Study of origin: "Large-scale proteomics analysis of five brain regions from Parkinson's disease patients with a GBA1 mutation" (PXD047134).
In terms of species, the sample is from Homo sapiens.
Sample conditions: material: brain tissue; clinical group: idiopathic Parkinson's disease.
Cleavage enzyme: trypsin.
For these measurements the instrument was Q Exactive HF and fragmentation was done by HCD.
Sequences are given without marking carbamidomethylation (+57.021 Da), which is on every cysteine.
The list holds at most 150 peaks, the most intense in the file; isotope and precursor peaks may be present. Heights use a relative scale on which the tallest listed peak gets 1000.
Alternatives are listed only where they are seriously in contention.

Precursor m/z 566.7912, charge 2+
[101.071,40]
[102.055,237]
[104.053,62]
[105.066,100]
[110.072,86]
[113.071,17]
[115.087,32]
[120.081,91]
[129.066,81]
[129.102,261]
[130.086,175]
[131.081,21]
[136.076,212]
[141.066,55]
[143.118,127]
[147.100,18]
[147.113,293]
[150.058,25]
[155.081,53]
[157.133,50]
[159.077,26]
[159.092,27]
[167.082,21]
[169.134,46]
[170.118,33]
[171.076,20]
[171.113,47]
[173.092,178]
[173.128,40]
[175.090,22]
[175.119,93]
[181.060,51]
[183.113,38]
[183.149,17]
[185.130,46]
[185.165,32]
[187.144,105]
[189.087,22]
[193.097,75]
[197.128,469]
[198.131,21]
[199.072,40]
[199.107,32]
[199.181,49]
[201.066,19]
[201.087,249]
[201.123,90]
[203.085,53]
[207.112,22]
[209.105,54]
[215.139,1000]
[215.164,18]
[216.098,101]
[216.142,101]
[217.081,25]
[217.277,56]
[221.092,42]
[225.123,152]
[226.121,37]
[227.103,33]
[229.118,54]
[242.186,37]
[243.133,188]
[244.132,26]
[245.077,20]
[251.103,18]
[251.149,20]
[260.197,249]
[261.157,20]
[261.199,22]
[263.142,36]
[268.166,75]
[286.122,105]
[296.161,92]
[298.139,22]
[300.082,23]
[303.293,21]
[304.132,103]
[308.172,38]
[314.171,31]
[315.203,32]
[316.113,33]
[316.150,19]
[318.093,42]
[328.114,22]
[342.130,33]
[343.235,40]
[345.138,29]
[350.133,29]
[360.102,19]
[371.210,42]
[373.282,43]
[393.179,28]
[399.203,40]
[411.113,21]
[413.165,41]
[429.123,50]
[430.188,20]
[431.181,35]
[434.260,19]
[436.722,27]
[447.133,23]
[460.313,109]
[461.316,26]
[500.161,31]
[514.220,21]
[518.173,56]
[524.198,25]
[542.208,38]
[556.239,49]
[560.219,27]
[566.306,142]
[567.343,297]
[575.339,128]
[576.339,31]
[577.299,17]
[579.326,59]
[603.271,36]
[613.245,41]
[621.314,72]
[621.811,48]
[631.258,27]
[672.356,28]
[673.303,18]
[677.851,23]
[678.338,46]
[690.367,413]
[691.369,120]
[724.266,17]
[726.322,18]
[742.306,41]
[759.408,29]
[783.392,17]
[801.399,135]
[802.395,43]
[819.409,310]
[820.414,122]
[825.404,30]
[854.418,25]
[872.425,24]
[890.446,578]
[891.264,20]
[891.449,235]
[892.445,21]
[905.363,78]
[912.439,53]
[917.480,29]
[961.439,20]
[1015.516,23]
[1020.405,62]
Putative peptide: ELAEDDSILK [0.99]
Precursor error: +1.7 ppm
Matched intensity: 54%
Bonds covered: 8 of 9
Protein match: ATP synthase F(0) complex subunit e, mitochondrial (ATP5ME, P56385)
Residues the ladder does not order: E1-L2
Fragment ions:
102.055,a1
129.102,y1-H2O
130.086,y1-NH3
147.113,y1
157.133,int LA-CO
173.092,int AE-CO
173.128,int SI-CO
183.113,int SI-H2O
185.130,int LA
201.087,int AE
201.123,int SI
215.139,a2
216.142,a2 M+1
217.081,int ED-CO
225.123,b2-H2O
242.186,y2-H2O
243.133,b2
245.077,int ED
260.197,y2
261.199,y2 M+1
296.161,b3-H2O
298.139,int DSI-H2O
300.082,int DDS-H2O
314.171,b3
316.113,int AED
316.150,int DSI
318.093,int DDS
360.102,int EDD
373.282,y3
436.722,y8-H2O²⁺
447.133,int EDDS
460.313,y4
461.316,y4 M+1
575.339,y5
576.339,y5 M+1
672.356,y6-H2O
690.367,y6
691.369,y6 M+1
801.399,y7-H2O
802.395,y7-H2O M+1
819.409,y7
820.414,y7 M+1
890.446,y8
891.449,y8 M+1
892.445,y8 M+2